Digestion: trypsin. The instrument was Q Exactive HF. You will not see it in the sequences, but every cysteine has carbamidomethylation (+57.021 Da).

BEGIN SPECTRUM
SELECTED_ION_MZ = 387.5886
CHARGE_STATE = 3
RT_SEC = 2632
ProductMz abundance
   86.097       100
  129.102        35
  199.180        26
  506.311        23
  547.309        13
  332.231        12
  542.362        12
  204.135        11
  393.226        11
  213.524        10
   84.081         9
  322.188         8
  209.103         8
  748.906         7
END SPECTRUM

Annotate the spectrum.
204.135 y2+ +GK
332.231 y3+ +K
542.362 y5+ +PI
322.188 b3+ +IAH
393.226 b4+ +A
506.311 b5+ +I
129.102 y1-H2O+
209.103 int AH
84.081 imm. K-NH3
86.097 imm. L/I

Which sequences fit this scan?
1) IAHAILPIKGK - very high, 99%

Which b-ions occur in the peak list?
b3, b4 and b5.

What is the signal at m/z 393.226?
The ion b4+ gives the peak at m/z 393.226; it corresponds to the first 4 residues (IAHA), charge 1+.

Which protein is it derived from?
Glycerol transporter (MTE01_05330, A0A4Y3QJ92, Microbacterium testaceum), residues 207 to 217; it is shared, with other genes numbering 6.

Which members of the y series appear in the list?
y2, y3 and y5.